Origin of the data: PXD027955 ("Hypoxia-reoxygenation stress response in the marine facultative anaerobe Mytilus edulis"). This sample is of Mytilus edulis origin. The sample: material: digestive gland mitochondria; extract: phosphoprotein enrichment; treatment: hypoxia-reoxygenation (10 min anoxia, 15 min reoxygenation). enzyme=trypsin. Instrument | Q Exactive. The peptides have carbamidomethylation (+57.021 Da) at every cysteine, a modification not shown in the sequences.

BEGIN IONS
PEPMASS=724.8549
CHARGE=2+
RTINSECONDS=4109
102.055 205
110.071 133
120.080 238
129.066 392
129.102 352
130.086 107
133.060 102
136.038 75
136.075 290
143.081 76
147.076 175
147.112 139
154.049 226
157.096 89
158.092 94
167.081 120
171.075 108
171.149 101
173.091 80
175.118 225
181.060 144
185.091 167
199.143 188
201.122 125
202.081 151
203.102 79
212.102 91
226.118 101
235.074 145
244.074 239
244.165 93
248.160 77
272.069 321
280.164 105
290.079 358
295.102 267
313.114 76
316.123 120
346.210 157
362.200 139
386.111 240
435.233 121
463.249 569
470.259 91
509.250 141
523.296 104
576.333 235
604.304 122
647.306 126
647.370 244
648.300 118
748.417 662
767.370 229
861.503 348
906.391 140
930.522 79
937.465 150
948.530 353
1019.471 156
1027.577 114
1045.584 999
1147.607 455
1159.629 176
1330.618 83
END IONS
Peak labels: y1 +K = 147.112; y2 +T = 248.160; y4 +GG = 362.200; y5 +T = 463.249; y6 +I = 576.333; y7 +A = 647.370; y8 +T = 748.417; y9 +L = 861.503; y10 +S = 948.530; y11 +P = 1045.584; y11 2+ = 523.296; y12 +N = 1159.629; b2 +EC = 290.079; y1-H2O = 129.102; y1-NH3 = 130.086; y10-H2O = 930.522; y11-H2O = 1027.577; b2-H2O = 272.069; b3-H2O = 386.111; a1 = 102.055; int PS-CO = 157.096; int PS-H2O = 167.081; int TA = 173.091; int PS = 185.091; int SL = 201.122; int NP = 212.102; int PSLTA = 470.259
Matches:
* ECNPSLTAITGGTK, 99%
PTMs: only the fixed ones | Explained intensity: 53% | Cleavages seen: 11 of 13